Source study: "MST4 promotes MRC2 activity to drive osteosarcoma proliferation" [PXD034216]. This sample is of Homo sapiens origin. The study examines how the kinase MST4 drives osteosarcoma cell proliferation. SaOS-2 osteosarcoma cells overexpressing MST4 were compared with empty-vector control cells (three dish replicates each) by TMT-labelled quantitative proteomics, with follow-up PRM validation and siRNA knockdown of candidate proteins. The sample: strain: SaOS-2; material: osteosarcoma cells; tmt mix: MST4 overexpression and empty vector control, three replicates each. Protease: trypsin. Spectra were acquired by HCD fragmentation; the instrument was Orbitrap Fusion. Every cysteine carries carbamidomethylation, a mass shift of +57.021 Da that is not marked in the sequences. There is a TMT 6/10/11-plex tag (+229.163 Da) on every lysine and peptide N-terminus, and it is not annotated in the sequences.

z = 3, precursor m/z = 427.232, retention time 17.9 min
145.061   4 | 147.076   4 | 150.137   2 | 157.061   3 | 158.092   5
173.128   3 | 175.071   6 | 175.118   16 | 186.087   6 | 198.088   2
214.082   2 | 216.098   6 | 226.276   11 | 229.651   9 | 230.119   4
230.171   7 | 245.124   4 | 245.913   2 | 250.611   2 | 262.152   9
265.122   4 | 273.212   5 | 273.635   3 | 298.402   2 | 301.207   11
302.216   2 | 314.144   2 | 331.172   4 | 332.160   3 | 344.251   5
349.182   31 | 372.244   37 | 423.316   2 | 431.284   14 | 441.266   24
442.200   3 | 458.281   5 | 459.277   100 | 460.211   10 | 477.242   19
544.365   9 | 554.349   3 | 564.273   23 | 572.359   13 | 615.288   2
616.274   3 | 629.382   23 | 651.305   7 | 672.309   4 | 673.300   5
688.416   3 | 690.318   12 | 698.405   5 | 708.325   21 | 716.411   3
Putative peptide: AASLGSSQSSR
Probability: 0.99
Modifications: only the fixed ones
Theoretical neutral mass: 1278.6731 Da
Intensity explained: 87%
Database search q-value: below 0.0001
Organism: Homo sapiens
Order not fixed by the main ion series: none
Matched peaks: 145.06 = int. GS; 147.08 = int. SS-CO; 157.06 = int. SS-H2O; 158.09 = y(1)-NH3; 175.07 = int. SS; 175.12 = y(1); 198.09 = int. SQ-H2O; 216.10 = int. SQ; 230.12 = y(4)-H2O++; 230.17 = whole tag; 245.12 = y(2)-NH3; 262.15 = y(2); 273.21 = a(1); 273.64 = y(5)-H2O++; 301.21 = b(1); 331.17 = y(3)-H2O; 332.16 = y(3)-NH3; 344.25 = a(2); 349.18 = y(3); 372.24 = b(2); 431.28 = a(3); 441.27 = b(3)-H2O; 459.28 = b(3); 460.21 = y(4)-NH3; 477.24 = y(4); 544.37 = a(4); 554.35 = b(4)-H2O; 564.27 = y(5); 572.36 = b(4); 629.38 = b(5); 651.31 = y(6); 688.42 = a(6); 690.32 = y(7)-H2O; 698.41 = b(6)-H2O; 708.33 = y(7); 716.41 = b(6)